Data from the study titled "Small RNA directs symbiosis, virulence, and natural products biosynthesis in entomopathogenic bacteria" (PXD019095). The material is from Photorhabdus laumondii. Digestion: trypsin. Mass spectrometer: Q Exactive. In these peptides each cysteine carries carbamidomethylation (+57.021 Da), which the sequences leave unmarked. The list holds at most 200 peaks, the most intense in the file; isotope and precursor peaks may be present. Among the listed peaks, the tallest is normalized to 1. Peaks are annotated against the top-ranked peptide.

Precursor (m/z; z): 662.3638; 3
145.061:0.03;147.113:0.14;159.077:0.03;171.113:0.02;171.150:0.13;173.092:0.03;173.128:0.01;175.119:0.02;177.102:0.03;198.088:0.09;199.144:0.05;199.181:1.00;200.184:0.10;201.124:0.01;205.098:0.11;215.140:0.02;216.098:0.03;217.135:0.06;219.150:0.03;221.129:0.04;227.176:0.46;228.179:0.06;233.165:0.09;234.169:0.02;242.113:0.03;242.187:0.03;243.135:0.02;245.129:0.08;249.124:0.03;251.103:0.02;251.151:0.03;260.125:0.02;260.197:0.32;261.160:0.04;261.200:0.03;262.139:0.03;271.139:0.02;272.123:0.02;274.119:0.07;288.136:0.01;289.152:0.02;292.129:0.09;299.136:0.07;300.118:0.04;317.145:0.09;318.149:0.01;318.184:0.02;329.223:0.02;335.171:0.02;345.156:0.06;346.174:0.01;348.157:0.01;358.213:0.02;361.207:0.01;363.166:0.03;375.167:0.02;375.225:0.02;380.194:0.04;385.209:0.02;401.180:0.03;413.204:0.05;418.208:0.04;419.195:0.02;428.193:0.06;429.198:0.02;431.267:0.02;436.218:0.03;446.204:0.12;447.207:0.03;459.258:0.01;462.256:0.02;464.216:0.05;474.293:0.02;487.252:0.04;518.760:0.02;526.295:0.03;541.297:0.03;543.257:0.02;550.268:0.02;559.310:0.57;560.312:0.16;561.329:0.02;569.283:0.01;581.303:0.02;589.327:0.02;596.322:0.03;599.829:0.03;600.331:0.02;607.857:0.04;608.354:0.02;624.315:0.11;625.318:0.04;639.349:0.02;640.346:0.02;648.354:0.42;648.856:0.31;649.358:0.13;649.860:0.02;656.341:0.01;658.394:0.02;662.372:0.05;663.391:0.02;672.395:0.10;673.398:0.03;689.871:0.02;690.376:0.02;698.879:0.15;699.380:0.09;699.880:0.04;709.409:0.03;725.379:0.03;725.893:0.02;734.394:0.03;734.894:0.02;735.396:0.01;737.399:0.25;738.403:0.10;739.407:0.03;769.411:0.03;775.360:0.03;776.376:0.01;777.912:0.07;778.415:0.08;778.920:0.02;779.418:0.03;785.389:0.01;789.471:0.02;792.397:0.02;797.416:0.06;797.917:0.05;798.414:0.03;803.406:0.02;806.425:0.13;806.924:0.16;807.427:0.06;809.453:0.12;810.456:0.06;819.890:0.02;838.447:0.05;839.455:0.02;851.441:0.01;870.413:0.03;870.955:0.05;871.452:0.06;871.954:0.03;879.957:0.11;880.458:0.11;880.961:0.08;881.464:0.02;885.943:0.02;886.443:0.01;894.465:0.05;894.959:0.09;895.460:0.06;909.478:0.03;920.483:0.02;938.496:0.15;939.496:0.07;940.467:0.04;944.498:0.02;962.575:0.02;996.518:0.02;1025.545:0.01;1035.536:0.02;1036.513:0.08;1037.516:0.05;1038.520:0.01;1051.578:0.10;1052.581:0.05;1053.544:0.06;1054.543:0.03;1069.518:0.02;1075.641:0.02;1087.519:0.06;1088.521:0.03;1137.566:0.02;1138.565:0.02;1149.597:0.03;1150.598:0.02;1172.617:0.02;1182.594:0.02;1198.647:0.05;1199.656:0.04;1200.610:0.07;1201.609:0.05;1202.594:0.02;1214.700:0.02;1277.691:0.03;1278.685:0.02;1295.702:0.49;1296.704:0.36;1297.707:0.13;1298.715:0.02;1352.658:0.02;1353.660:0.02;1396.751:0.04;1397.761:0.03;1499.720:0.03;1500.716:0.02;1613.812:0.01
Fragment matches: 147.113: y1 +K; 260.197: y2 +L; 375.225: y3 +D; 462.256: y4 +S; 559.310: y5 +P; 672.395: y6 +I; 809.453: y7 +H; 938.496: y8 +E; 1051.578: y9 +I; 526.295: y9^2; 1198.647: y10 +F; 599.829: y10^2; 1295.702: y11 +P; 648.354: y11^2; 1396.751: y12 +T; 698.879: y12^2; 734.394: y13^2 +A; 777.912: y14^2 +S; 806.425: y15^2 +G; 879.957: y16^2 +F; 227.176: b2 +LL; 431.267: b4 +FG; 242.187: y2-H2O; 541.297: y5-H2O; 920.483: y8-H2O; 1277.691: y11-H2O; 639.349: y11-H2O^2; 689.871: y12-H2O^2; 797.416: y15-H2O^2; 870.955: y16-H2O^2; 871.452: y16-NH3^2; 199.181: a2; 662.372: prec^3; 145.061: internal GS; 159.077: internal SA; 173.092: internal AT; 177.102: internal FG-CO; 198.088: internal GSA-H2O; 205.098: internal FG; 215.140: internal IE-CO; 216.098: internal GSA; 217.135: internal PF-CO; 233.165: internal LF-CO; 242.113: internal SAT-H2O; 243.135: internal IE; 245.129: internal PF; 251.151: internal HI; 260.125: internal SAT; 261.160: internal LF; 274.119: internal FGS-H2O; 292.129: internal FGS; 300.118: internal PSD; 317.145: internal GSAT; 318.184: internal LFG; 346.174: internal TPF; 358.213: internal PFI; 363.166: internal FGSA; 380.194: internal IEH; 413.204: internal IPSD; 459.258: internal TPFI; 487.252: internal PFIE; 624.315: internal PFIEH; 737.399: internal PFIEHI; 200.184: a2 13C; 228.179: b2 13C; 234.169: internal LF-CO 13C; 261.200: y2 13C; 318.149: internal GSAT 13C; 560.312: y5 13C; 600.331: y10^2 13C; 625.318: internal PFIEH 13C; 648.856: y11^2 13C; 649.358: y11^2 13C2; 649.860: y11^2 13C3; 673.398: y6 13C; 690.376: y12-H2O^2 13C; 699.380: y12^2 13C; 699.880: y12^2 13C2; 734.894: y13^2 13C; 735.396: y13^2 13C2; 738.403: internal PFIEHI 13C; 739.407: internal PFIEHI 13C2; 778.415: y14^2 13C; 778.920: y14^2 13C2; 779.418: y14^2 13C3; 797.917: y15-H2O^2 13C; 798.414: y15-H2O^2 13C2; 806.924: y15^2 13C; 807.427: y15^2 13C2; 810.456: y7 13C; 871.954: y16-NH3^2 13C; 880.458: y16^2 13C; 880.961: y16^2 13C2; 881.464: y16^2 13C3; 939.496: y8 13C; 1052.581: y9 13C; 1199.656: y10 13C; 1278.685: y11-H2O 13C; 1296.704: y11 13C; 1297.707: y11 13C2; 1298.715: y11 13C3; 1397.761: y12 13C
Assignment: LLFGSATPFIEHIPSDLK 99%
PTMs: none | Molecular formula: C94H145N21O26 | Theoretical neutral mass: 1984.0670 Da | Error: +1.3 ppm | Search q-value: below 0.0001 | Protein match: FAD-dependent oxidoreductase (GPY51_15600, A0A6L9JLU4) | Organism: Photorhabdus laumondii | Precursor neutral mass: 1984.070 Da | Order not fixed by the main ion series: none